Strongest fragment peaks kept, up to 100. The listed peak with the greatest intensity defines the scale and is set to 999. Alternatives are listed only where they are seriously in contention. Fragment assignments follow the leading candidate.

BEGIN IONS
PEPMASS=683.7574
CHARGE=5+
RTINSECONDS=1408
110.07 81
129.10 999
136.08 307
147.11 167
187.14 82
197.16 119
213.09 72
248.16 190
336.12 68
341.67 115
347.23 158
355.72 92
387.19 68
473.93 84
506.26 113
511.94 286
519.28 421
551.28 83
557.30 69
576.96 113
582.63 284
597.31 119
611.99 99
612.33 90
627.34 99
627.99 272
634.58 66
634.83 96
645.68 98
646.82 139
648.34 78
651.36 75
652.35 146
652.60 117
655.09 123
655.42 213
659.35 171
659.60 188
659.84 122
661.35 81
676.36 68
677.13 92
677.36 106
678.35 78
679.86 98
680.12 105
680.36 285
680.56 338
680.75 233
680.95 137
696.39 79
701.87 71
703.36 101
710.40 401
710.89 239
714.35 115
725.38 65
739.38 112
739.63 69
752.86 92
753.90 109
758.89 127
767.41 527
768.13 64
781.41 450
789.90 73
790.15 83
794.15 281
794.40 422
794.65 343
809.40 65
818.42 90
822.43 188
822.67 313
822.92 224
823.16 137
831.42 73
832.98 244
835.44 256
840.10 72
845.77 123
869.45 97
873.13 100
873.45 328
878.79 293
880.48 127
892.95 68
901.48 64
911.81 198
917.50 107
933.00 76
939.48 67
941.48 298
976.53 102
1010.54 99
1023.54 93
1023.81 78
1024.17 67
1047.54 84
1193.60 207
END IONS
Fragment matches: y(1)-H2O 129.10, b(12) 2+ 767.41, y(7) 781.41, y(5) 519.28, precursor-NH3 5+ 13C 680.56, b(14) 2+ 873.45, Y immonium 136.08, y(17) 2+ 941.48, b(22) 3+ 878.79, b(12) 3+ 511.94, precursor-NH3 5+ 680.36, b(14) 3+ 582.63, y(17) 3+ 627.99, y(15) 2+ 835.44, precursor-NH3 5+ 13C2 680.75, y(11) 1193.60, b(23) 3+ 911.81, y(2) 248.16, y(1) 147.11, y(3) 347.23, y(12)-H2O 2+ 652.35, precursor-NH3 5+ 13C3 680.95, b(12)-NH3 2+ 758.89, y(8) 880.48, b(21) 3+ 845.77, y(11) 2+ 597.31, y(6) 2+ 341.67, b(6) 714.35, b(11) 3+ 473.93, b(17) 2+ 1047.54, H immonium 110.07, y(12) 2+ 661.35, internal PD 213.09, b(11)-NH3 2+ 701.87, y(15) 3+ 557.30, internal DYG 336.12, y(16) 2+ 892.95, y(24) 3+ 939.48
Sequence: KIGYHDWIRLHNPDYGKKPSEVVYGDVTK - 99%
Theoretical neutral mass: 3413.7521 Da | Share of listed intensity explained: 51% | Cleavages seen: 15 of 28 | Protein: DNA-directed RNA polymerase subunit beta' (rpoC, B2UQY1) | Protein positions: 552-580 | Organism: Akkermansia muciniphila | Neutral mass: 3413.751 Da

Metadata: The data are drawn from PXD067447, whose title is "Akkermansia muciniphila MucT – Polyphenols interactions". The sample was prepared from Akkermansia muciniphila ATCC BAA-835. Recorded for this sample: strain: MucT (ATCC BAA-835); material: cells; medium: basal medium; treatment: vehicle control; time: 21 h. Digest: trypsin. Mass spectrometer Orbitrap Exploris 480, fragmentation HCD.